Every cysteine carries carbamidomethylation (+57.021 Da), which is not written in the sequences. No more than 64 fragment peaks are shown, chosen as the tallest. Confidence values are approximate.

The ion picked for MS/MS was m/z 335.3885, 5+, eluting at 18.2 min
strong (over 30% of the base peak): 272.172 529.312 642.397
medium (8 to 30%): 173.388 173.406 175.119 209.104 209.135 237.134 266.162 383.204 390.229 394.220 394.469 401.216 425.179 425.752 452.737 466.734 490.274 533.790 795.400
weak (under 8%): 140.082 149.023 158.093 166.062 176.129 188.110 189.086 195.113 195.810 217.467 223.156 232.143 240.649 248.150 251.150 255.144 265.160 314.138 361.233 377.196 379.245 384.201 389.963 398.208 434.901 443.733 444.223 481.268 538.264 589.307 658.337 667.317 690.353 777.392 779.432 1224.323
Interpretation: VHKLESEAHLKEPR (secure, 99%)
PTMs: none
Intensity explained: 57%
Taxon: Ferrimicrobium acidiphilum
Residues the ladder does not order: V1-H2, K3-E5
Fragment annotation:
m/z 158.093: y1-NH3
m/z 175.119: y1
m/z 209.104: int(AH)
m/z 223.156: int(HL-CO)
m/z 237.134: b2
m/z 251.150: int(HL)
m/z 255.144: y2-NH3
m/z 265.160: y4²⁺
m/z 266.162: int(HK)
m/z 272.172: y2
m/z 379.245: int(HKL)
m/z 383.204: y3-H2O
m/z 390.229: y6²⁺
m/z 401.216: y3
m/z 425.179: int(SEAH)
m/z 425.752: y7²⁺
m/z 481.268: y8-H2O²⁺
m/z 490.274: y8²⁺
m/z 529.312: y4
m/z 533.790: y9²⁺
m/z 589.307: y10-H2O²⁺
m/z 642.397: y5

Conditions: The specimen is from Ferrimicrobium acidiphilum DSM 19497. Recorded for this sample: run type: fraction series; strain: DSM 19497; material: cells; fraction: basic reverse phase fraction 05. Protein cleavage by trypsin. The mass spectrometer used was Orbitrap Fusion, with HCD as the fragmentation method.